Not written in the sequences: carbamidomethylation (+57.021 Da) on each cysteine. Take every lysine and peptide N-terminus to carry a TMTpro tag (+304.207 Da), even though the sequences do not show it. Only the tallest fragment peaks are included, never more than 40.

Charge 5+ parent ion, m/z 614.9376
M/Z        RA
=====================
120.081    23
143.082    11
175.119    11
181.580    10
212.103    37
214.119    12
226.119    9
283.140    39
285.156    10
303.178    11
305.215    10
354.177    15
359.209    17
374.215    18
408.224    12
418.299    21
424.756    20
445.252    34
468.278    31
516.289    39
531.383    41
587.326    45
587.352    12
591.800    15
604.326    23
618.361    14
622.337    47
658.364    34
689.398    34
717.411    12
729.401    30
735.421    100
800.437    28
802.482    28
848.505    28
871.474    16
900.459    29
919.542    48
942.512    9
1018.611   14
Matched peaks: 175.119 = y1, 303.178 = y3, 374.215 = y4, 445.252 = y5, 516.289 = y6, 587.326 = y7, 658.364 = y8, 729.401 = y9, 800.437 = y10, 871.474 = y11, 942.512 = y12, 622.337 = b3, 735.421 = b4, 848.505 = b5, 919.542 = b6, 1018.611 = b7, 604.326 = b3-H2O, 717.411 = b4-H2O, 143.082 = internal AA, 212.103 = internal PN, 214.119 = internal AAA, 226.119 = internal PGA, 283.140 = internal PNA, 285.156 = internal AAAA, 354.177 = internal PNAA, 305.215 = whole tag
Candidate: ETSLLAVPGALS[Phospho]PLAIPNAAAAAAAAAAGR
Match probability: 99%
Mods: phosphorylation on S12; Formula: C126[13C]7H226N35[15N]2O43P; Calculated monoisotopic mass: 3069.6548 Da; Precursor mass error: -1.0 ppm; Matched intensity: 69%; Bonds covered: 16 of 29; Species: Homo sapiens; Precursor neutral mass: 3069.652 Da

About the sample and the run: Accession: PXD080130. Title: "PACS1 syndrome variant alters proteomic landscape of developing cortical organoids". The sample was prepared from Homo sapiens. Sample conditions: material: cortical organoids. enzyme=trypsin. Instrument and fragmentation method: Orbitrap Fusion Lumos, HCD.